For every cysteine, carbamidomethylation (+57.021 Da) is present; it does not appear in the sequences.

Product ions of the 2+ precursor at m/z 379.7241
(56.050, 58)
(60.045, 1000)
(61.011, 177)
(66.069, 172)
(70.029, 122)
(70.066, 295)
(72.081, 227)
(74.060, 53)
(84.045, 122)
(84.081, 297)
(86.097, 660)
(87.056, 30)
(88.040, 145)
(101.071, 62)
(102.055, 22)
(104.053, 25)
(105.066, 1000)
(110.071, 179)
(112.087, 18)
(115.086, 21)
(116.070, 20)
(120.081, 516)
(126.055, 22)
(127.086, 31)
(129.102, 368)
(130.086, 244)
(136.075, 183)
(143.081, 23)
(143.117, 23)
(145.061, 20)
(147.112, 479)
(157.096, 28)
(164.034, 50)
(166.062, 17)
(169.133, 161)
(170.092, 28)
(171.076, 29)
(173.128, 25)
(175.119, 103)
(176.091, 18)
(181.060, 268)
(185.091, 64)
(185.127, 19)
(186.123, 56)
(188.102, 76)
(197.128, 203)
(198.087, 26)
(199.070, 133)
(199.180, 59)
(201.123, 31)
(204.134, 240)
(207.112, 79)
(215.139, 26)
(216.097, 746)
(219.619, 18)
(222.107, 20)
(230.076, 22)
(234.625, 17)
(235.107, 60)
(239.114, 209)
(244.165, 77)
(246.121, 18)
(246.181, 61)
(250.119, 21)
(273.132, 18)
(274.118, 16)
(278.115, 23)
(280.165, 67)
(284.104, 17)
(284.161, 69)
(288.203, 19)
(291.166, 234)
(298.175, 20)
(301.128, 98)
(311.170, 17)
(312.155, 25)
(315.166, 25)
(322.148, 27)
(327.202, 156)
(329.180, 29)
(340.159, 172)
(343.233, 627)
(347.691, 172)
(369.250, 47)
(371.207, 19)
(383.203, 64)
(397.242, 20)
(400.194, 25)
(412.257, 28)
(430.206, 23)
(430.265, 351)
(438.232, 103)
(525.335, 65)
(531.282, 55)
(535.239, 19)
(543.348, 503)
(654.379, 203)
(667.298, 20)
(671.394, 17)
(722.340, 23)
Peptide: SQLSPVK
Certainty: high, 99%
PTMs: none; Molecular formula: C33H59N9O11; Theoretical neutral mass: 757.4334 Da; Error: +0.3 ppm; Intensity explained: 58%; Protein match: Translation initiation factor IF-2, mitochondrial (Mtif2, Q91YJ5); Organism: Mus musculus; Neutral mass: 757.434 Da; Residues whose order the peaks leave open: S1-Q2
Fragment annotation: 147.112 (y1 +K) | 246.181 (y2 +V) | 343.233 (y3 +P) | 430.265 (y4 +S) | 543.348 (y5 +L) | 216.097 (b2 +SQ) | 329.180 (b3 +L) | 129.102 (y1-H2O) | 130.086 (y1-NH3) | 412.257 (y4-H2O) | 525.335 (y5-H2O) | 654.379 (y6-NH3) | 327.202 (y6-H2O++) | 198.087 (b2-H2O) | 199.070 (b2-NH3) | 311.170 (b3-H2O) | 312.155 (b3-NH3) | 60.045 (a1) | 188.102 (a2) | 371.207 (p-NH3++) | 157.096 (SP-CO internal) | 169.133 (PV-CO internal) | 173.128 (LS-CO internal) | 185.091 (SP internal) | 197.128 (PV internal) | 201.123 (LS internal) | 280.165 (LSP-H2O internal) | 284.161 (SPV internal) | 298.175 (LSP internal) | 397.242 (LSPV internal) | 70.066 (immonium P) | 72.081 (immonium V) | 84.045 (immonium Q-NH3) | 84.081 (immonium K-NH3) | 86.097 (immonium L/I) | 101.071 (immonium Q)
Likely interfering peptide: THTMGGDFSGK/3 at m/z 379.84, with 204.134 (y2) | 239.114 (b2) | 291.166 (y3) | 340.159 (b3) | 438.232 (y4) | 667.298 (y7)

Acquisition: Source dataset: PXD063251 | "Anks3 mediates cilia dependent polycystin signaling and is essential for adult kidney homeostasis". The specimen is from Mus musculus. Experimental condition: strain: Pkd1 flox/flox; Pax8rtTA; TetOCre; material: primary kidney cell culture; extract: anti-Anks3 immunoprecipitate, 75 kDa gel band. The protease here was trypsin. Instrument | Q Exactive Plus.